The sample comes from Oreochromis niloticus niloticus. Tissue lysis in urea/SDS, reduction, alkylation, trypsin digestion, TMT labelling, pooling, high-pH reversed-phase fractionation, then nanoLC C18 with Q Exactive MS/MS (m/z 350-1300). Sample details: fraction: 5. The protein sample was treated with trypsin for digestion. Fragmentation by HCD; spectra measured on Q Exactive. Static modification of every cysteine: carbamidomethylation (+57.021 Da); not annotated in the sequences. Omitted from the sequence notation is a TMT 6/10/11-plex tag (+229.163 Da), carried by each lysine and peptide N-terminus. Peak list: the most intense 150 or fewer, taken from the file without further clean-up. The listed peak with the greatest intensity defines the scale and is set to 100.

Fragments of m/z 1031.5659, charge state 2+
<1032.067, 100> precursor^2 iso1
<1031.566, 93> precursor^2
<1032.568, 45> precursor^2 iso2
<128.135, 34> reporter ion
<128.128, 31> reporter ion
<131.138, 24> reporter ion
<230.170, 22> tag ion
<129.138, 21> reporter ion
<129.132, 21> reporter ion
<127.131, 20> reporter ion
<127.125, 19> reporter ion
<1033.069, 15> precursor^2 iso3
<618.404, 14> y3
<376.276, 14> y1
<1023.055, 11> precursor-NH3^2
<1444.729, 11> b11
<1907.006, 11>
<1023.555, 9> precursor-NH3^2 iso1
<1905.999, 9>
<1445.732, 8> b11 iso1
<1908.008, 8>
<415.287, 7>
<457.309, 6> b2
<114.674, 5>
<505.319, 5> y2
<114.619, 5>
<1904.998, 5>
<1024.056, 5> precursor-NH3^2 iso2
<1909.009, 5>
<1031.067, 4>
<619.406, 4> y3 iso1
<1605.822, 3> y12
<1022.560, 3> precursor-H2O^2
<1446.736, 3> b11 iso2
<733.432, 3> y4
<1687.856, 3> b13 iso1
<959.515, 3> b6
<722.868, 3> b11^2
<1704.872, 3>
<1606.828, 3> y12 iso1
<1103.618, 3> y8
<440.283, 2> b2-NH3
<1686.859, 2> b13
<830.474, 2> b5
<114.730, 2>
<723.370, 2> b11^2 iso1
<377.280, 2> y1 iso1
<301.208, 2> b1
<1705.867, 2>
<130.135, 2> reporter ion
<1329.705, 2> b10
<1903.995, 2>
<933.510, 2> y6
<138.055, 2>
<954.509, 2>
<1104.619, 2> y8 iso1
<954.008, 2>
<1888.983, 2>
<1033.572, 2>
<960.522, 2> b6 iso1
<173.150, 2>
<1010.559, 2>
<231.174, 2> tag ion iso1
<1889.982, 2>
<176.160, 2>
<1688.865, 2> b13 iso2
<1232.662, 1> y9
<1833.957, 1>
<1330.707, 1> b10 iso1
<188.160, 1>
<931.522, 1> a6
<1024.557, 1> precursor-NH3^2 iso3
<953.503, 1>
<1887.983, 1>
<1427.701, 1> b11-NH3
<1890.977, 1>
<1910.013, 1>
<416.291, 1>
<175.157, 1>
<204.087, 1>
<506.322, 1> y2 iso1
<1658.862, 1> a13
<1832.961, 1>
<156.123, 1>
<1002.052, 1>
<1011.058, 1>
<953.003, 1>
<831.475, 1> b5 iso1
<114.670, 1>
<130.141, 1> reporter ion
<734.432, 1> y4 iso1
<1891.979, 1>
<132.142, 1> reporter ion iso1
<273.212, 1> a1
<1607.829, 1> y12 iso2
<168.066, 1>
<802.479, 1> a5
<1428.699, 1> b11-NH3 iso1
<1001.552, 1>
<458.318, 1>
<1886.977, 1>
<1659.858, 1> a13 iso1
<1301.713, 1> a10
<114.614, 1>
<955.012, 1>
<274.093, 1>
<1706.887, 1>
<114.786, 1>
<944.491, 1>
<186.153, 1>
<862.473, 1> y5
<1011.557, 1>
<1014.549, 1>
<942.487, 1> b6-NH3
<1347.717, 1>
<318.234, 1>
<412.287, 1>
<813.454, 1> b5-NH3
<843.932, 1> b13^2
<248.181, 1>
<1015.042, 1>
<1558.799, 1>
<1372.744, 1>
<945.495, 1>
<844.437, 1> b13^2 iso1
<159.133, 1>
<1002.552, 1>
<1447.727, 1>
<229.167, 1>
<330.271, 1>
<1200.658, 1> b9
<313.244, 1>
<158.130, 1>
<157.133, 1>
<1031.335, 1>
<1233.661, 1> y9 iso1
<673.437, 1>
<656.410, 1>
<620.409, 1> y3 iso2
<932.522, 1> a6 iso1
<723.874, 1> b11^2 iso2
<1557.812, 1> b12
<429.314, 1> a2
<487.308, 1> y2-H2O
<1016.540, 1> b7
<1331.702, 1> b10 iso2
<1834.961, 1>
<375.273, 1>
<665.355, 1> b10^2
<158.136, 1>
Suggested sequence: ARPFEEGLAEDIEK (very strong)
Elemental formula: C86[13C]8H150N20[15N]2O29; Explained intensity: 83%; Cleavages seen: 11 of 13; From protein: Eukaryotic translation elongation factor 2 (EEF2, A0A669D405); Residues: 606-619